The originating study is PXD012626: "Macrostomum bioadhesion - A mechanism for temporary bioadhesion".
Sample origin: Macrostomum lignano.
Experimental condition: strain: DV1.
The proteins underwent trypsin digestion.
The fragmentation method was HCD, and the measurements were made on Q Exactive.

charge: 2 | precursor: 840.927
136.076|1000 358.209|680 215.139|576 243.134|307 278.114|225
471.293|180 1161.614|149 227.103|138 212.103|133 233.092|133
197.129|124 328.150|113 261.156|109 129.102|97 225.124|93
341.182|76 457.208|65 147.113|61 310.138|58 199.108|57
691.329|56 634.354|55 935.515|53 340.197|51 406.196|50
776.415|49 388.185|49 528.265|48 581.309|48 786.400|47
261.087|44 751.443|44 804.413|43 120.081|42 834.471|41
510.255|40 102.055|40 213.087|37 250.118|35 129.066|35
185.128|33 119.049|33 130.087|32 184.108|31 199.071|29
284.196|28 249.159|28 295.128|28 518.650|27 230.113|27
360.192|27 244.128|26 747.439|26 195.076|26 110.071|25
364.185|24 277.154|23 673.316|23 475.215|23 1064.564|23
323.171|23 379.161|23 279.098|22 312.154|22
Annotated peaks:
y1+ +K 147.113
y2+ +N 261.156
y3+ +P 358.209
y4+ +L 471.293
y5+ +Y 634.354
y6+ +L 747.439
y7+ +S 834.471
y8+ +T 935.515
y9+ +E 1064.564
y10+ +P 1161.614
y10++ 581.309
b2+ +EL 243.134
b3+ +Y 406.196
y1-H2O+ 129.102
y1-NH3+ 130.087
y2-NH3+ 244.128
y3-H2O+ 340.197
y3-NH3+ 341.182
b2-H2O+ 225.124
b3-H2O+ 388.185
a1+ 102.055
a2+ 215.139
int NP-CO 184.108
int PE-CO 199.108
int NP 212.103
int PE 227.103
int LY-CO 249.159
int YN-CO 250.118
int LY 277.154
int YN 278.114
int PET-H2O 310.138
int PET 328.150
int SLY 364.185
int PETSL 528.265
int PETSLY 691.329
immonium Y 136.076
Proposed peptide: ELYNPETSLYLPNK
Probability: 99%
Modified residues: none; Intensity explained: 81%; Backbone bonds with an ion: 12 of 13; Termini: one end was not made by the enzyme; Order not fixed by the main ion series: E1-L2